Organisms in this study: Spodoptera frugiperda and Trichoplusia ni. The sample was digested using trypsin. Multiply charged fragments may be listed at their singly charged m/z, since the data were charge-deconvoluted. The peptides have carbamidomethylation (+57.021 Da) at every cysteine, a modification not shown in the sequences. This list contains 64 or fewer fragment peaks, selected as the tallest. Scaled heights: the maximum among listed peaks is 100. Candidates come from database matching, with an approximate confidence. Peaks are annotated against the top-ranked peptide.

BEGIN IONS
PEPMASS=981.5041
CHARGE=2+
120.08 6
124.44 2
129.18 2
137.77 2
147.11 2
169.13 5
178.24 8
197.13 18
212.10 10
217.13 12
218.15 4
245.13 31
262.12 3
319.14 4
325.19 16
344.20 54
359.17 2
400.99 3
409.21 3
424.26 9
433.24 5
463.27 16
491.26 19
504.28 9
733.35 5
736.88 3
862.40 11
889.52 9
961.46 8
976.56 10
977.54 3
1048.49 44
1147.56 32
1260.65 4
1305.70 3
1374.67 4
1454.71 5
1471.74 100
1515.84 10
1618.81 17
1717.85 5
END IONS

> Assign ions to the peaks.
  147.11 y(1)
  218.15 y(2)
  433.24 y(4)
  504.28 y(5)
  733.35 y(7)
  862.40 y(8)
  961.46 y(9)
  1048.49 y(10)
  1147.56 y(11)
  1260.65 y(12)
  1374.67 y(13)
  1471.74 y(14)
  1618.81 y(15)
  1717.85 y(16)
  245.13 b(2)
  344.20 b(3)
  491.26 b(4)
  1454.71 y(14)-NH3
  217.13 a(2)
  463.27 a(4)
  169.13 int PV-CO
  197.13 int PV
  212.10 int PN
  325.19 int PNI
  424.26 int PNIV
  120.08 immonium F

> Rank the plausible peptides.
1. FPVFPNIVSVENDASQAK [99%]

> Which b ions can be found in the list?
b2, b3 and b4.